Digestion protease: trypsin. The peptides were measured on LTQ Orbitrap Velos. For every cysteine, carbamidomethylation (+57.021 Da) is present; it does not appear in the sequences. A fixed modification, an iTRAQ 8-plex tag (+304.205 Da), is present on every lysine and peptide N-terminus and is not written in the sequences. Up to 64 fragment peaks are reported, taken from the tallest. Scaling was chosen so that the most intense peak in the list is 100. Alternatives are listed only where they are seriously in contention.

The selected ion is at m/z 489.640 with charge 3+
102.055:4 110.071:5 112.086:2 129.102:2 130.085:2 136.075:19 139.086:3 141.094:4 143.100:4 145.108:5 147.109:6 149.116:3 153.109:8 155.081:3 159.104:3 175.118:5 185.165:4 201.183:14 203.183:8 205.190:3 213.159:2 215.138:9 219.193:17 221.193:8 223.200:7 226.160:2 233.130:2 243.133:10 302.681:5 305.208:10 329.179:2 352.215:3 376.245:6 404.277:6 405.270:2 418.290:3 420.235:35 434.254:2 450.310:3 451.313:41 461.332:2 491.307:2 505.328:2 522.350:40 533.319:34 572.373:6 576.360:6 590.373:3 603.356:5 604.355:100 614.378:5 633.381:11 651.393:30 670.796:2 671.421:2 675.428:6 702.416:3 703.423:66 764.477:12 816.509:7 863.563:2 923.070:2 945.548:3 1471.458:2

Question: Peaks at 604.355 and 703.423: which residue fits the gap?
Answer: Delta = 99.068; match: valine (V) (residue mass 99.068).

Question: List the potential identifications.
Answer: DIAVIQ[+0.9840]AK, probability 99%

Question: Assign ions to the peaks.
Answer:
- int(VI-CO), 185.165
- int(VI), 213.159
- int(IQ[+0.9840]-CO), 215.138
- y1²⁺, 226.160
- int(IQ[+0.9840]), 243.133
- intact tag, 305.208
- b1, 420.235
- y1, 451.313
- a2, 505.328
- y2, 522.350
- b2, 533.319
- a3, 576.360
- b3, 604.355
- y3-H2O, 633.381
- y3, 651.393
- a4, 675.428
- b4, 703.423
- y4, 764.477
- b5, 816.509
- b6, 945.548

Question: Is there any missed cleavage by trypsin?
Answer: Zero missed sites.

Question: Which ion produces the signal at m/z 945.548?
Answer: That's b6 at m/z 945.548, in other words the first 6 residues (DIAVIQ), charge 1+.

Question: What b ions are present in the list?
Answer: b1, b2, b3, b4, b5 and b6.